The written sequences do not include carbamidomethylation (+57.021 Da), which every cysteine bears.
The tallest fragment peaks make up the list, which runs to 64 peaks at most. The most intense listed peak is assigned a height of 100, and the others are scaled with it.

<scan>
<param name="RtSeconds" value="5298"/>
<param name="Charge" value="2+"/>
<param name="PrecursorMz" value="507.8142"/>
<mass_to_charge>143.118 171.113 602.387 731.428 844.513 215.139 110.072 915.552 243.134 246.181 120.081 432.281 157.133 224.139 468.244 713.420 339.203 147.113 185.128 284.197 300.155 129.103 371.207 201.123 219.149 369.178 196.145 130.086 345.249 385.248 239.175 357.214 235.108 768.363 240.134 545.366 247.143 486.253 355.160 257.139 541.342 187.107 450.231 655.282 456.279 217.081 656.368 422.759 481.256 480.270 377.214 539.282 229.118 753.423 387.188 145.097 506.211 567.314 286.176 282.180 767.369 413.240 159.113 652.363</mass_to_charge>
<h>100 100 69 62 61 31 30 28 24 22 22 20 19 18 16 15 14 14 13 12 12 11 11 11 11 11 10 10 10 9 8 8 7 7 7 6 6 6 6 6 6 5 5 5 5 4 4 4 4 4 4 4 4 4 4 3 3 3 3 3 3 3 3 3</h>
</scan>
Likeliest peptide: VALEGLSVVK
Assignment confidence: 0.99
Other possibilities: none
Modified residues: none | Elemental formula: C46H83N11O14 | Calculated monoisotopic mass: 1013.6121 Da | Cleavages seen: 9 of 9 | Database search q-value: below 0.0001 | Measured neutral mass: 1013.614 Da | Order taken from the database: none
What each peak is: 147.113 is y1; 246.181 is y2; 345.249 is y3; 432.281 is y4; 545.366 is y5; 602.387 is y6; 731.428 is y7; 844.513 is y8; 422.759 is y8^2+; 915.552 is y9; 171.113 is b2; 284.197 is b3; 413.240 is b4; 129.103 is y1-H2O; 130.086 is y1-NH3; 713.420 is y7-H2O; 357.214 is y7-H2O^2+; 652.363 is b7-H2O; 143.118 is a2; 157.133 is internal AL-CO; 159.113 is internal SV-CO; 185.128 is internal AL; 187.107 is internal SV; 201.123 is internal LS; 215.139 is internal LE-CO; 243.134 is internal LE; 286.176 is internal SVV; 300.155 is internal LEG; 387.188 is internal EGLS

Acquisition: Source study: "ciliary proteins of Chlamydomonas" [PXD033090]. The specimen is from Chlamydomonas reinhardtii. The sample: strain: 21gr (CC-1690, mt+); genotype: wild type; material: cilia. Protease for the digest: trypsin. Tandem mass spectra were obtained on Q Exactive HF by means of HCD fragmentation.